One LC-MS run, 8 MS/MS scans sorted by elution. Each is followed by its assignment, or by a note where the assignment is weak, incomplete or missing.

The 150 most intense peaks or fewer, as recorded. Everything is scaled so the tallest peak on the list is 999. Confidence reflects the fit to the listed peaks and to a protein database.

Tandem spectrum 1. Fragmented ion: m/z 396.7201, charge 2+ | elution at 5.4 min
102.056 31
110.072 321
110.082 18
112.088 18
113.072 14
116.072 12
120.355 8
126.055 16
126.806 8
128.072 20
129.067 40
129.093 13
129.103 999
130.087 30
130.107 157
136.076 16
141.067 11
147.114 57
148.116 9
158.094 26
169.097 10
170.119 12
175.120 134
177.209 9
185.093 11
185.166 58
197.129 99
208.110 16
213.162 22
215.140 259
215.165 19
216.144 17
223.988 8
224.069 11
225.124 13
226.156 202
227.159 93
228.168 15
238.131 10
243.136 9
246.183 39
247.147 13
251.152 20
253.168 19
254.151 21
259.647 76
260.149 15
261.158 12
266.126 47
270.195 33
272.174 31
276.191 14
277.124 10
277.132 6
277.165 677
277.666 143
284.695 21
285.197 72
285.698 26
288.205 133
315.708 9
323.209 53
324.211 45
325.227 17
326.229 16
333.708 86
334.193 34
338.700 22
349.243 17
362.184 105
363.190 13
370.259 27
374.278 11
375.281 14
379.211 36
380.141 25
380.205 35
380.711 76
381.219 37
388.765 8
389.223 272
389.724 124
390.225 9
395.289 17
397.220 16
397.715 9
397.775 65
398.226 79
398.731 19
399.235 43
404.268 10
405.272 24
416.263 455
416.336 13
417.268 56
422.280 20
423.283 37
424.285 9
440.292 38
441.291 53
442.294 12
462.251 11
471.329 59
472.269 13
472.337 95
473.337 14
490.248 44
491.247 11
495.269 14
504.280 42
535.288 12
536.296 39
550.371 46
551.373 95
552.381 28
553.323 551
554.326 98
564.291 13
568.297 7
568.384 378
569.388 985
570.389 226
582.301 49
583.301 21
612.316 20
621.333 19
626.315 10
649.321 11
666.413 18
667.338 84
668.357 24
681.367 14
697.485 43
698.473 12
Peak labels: nothing assigned
Top candidate: unknown

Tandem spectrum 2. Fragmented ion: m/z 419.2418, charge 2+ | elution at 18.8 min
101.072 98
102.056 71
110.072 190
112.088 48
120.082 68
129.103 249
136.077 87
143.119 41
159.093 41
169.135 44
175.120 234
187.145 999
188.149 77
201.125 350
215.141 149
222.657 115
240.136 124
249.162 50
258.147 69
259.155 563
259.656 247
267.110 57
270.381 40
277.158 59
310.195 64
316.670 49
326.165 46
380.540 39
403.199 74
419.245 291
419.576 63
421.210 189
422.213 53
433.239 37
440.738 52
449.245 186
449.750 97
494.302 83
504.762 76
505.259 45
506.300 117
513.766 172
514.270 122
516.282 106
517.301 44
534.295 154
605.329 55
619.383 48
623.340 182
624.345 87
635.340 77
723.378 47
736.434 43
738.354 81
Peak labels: 494.302: y4+, 623.340: y5+ +E, 736.434: y6+ +L, 215.141: b2+ +TL, 635.340: b5+ +EKY, 605.329: y5-H2O+, 326.165: b3-H2O+, 187.145: a2+, 419.245: p++, 403.199: EKY-H2O internal, 421.210: EKY internal, 534.295: LEKY internal, 102.056: Imm-E, 136.077: Imm-Y, 188.149: a2+ iso1, 422.213: EKY internal iso1, 624.345: y5+ iso1
Top candidate: TLEKYLA (confidence 75%) or another sequence or form (confidence 25%)

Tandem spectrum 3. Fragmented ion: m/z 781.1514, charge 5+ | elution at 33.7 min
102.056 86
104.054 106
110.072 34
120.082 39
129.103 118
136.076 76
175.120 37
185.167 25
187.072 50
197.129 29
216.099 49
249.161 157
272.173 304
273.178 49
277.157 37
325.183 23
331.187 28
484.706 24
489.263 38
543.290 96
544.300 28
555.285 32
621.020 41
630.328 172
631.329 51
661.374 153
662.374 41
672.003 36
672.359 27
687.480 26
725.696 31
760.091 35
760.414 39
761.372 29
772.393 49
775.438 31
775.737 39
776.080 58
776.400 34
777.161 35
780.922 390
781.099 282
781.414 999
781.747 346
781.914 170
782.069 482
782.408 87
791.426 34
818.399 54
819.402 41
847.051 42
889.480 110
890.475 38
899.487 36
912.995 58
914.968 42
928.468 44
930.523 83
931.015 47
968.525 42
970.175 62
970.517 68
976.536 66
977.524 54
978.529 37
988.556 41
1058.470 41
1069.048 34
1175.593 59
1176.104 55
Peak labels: 175.120: y1+ +R, 272.173: y2+ +P, 543.290: y5+ +GVD, 630.328: y6+ +S, 761.372: y7+ +M, 818.399: y8+ +G, 277.157: b2+ +LY, 249.161: a2+, 102.056: Imm-E, 104.054: Imm-M, 120.082: Imm-F, 136.076: Imm-Y, 273.178: y2+ iso1, 631.329: y6+ iso1, 819.402: y8+ iso1
Top candidate: LYDGEDVEGFNQKDLKDLMQEGDEEGEGMSGVDPR (confidence 60%) or another sequence or form (confidence 40%)

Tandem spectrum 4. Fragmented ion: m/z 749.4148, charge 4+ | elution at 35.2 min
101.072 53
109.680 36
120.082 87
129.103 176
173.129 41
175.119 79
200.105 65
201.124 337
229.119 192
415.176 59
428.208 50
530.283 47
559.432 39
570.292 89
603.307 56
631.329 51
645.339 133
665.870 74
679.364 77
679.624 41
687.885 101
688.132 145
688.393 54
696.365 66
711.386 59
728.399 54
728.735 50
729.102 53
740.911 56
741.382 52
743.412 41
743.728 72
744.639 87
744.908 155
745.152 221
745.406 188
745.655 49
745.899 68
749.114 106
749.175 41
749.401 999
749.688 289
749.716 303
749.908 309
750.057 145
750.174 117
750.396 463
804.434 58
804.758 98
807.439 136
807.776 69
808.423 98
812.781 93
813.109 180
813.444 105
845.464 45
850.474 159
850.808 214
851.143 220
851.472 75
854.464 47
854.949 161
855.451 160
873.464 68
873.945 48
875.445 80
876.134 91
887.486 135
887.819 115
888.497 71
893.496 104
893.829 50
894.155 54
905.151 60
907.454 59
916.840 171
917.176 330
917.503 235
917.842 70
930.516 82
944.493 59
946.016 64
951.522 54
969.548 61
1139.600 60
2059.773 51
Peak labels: nothing assigned
Top candidate: no confident match

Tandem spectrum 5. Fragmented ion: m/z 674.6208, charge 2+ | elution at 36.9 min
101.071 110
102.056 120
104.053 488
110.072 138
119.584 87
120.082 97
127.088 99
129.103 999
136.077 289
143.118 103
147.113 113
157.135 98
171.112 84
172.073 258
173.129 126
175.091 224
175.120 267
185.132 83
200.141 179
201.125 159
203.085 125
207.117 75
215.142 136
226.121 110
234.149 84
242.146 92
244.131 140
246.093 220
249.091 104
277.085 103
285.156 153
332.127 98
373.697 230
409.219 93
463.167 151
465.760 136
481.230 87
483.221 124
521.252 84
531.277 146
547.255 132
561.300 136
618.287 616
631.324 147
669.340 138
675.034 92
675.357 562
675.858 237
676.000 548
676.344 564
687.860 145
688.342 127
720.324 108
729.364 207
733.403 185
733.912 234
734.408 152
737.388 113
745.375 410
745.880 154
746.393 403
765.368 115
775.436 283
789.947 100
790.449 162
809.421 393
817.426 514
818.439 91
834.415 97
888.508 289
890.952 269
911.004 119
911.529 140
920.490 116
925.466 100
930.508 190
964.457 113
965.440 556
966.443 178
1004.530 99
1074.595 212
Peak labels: nothing assigned
Top candidate: no peptide assigned

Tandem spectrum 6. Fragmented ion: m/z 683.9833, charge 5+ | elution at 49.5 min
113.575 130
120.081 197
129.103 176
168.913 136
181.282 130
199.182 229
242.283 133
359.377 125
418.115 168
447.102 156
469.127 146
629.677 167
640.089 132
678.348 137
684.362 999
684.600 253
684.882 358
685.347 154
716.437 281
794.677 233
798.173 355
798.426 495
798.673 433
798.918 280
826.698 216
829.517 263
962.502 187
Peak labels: nothing assigned
Top candidate: no confident match

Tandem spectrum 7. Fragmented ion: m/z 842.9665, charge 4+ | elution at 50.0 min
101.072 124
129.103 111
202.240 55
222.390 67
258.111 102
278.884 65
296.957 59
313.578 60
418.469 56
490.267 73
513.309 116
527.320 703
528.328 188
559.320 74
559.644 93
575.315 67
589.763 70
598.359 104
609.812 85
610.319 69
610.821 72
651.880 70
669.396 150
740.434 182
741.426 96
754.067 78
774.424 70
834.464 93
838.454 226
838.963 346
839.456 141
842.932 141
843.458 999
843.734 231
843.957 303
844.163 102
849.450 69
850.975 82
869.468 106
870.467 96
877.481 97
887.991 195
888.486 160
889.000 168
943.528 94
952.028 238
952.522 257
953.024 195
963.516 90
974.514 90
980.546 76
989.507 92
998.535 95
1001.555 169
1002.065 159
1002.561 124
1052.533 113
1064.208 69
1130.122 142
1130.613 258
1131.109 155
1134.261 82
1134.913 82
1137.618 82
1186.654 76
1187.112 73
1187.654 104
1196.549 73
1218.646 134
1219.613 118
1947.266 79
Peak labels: nothing assigned
Top candidate: none found

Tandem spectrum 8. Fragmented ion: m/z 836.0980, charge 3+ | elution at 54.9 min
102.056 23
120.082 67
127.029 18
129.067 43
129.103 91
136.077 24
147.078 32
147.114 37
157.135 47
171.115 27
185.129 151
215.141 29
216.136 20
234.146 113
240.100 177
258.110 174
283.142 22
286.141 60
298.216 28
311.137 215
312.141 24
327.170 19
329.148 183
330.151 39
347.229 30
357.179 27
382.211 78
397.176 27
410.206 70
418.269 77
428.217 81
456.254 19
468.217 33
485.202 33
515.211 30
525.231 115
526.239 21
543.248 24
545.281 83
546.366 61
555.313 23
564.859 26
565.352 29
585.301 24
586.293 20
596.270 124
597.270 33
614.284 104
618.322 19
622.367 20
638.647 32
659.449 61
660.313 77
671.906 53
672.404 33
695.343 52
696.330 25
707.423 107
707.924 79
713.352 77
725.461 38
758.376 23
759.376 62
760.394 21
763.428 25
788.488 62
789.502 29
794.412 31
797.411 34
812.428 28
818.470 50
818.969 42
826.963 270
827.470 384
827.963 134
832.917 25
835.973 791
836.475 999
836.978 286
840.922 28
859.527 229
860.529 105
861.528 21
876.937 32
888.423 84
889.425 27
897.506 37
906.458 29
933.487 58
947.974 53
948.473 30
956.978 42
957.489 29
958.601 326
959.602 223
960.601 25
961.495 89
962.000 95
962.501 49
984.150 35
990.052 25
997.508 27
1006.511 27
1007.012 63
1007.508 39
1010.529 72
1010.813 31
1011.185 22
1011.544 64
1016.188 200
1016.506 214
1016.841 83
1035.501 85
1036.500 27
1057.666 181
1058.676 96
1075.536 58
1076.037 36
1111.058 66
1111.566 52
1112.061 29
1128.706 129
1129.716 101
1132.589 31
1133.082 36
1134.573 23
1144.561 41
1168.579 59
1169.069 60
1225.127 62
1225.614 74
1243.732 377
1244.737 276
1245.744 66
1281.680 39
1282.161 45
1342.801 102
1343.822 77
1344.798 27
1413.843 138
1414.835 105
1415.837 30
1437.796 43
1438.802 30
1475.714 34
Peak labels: nothing assigned
Top candidate: no confident match

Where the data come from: Sample origin: Acididesulfobacillus acetoxydans. Experimental condition: strain: DSM 29876; material: cells; medium: anoxic basal medium with glycerol and yeast extract; time: mid-exponential phase; treatment: sulfate as electron acceptor (20 mM sulfate). enzyme=trypsin. Instrument: Orbitrap Exploris 480 (fragmentation by HCD).